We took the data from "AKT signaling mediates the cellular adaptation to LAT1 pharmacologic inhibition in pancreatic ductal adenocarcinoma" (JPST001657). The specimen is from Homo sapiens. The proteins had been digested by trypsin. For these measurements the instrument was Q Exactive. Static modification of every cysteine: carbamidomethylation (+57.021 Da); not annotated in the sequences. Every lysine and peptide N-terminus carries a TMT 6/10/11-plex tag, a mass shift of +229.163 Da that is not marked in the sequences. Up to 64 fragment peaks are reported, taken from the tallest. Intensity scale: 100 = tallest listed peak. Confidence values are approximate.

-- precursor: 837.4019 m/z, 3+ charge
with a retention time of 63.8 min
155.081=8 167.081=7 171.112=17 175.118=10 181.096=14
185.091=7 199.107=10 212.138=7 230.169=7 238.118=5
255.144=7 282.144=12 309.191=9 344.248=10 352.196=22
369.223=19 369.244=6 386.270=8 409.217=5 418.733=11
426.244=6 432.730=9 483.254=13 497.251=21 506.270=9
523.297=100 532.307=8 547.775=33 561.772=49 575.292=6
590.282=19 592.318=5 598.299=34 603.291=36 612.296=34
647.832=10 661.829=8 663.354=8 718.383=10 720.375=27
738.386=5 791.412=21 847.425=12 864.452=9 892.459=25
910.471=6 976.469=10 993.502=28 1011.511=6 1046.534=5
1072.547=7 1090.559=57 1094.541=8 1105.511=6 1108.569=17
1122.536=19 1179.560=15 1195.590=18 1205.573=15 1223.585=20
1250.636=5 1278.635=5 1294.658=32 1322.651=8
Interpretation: RYWEEETVPTTAGAS[+79.9663]PGPPR
Certainty: very strong, 99%
Molecular formula: C105[13C]4H166N28[15N]O37P; Explained intensity: 74%; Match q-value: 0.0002; Precursor neutral mass: 2509.184 Da; Order not fixed by the main ion series: Y2-E4, P9-S15
Ion assignments: 175.118 [y1]; 369.223 [y3]; 426.244 [y4]; 523.297 [y5]; 386.270 [b1]; 864.452 [b4]; 432.730 [b4(2+)]; 993.502 [b5]; 497.251 [b5(2+)]; 1122.536 [b6]; 561.772 [b6(2+)]; 1223.585 [b7]; 612.296 [b7(2+)]; 1322.651 [b8]; 661.829 [b8(2+)]; 255.144 [y2-17]; 352.196 [y3-17]; 409.217 [y4-17]; 506.270 [y5-17]; 592.318 [y6-98]; 663.354 [y7-98]; 720.375 [y8-98]; 791.412 [y9-98]; 892.459 [y10-98]; 1090.559 [y12-98]; 532.307 [b2-17]; 718.383 [b3-17]; 847.425 [b4-17]; 976.469 [b5-17]; 1105.511 [b6-17]; 1205.573 [b7-18]; 603.291 [b7-18(2+)]; 1094.541 [a6]; 1195.590 [a7]; 1294.658 [a8]; 155.081 [int. PG]; 171.112 [int. PT-28]; 181.096 [int. PT-18]; 199.107 [int. PT]; 230.169 [tag ion]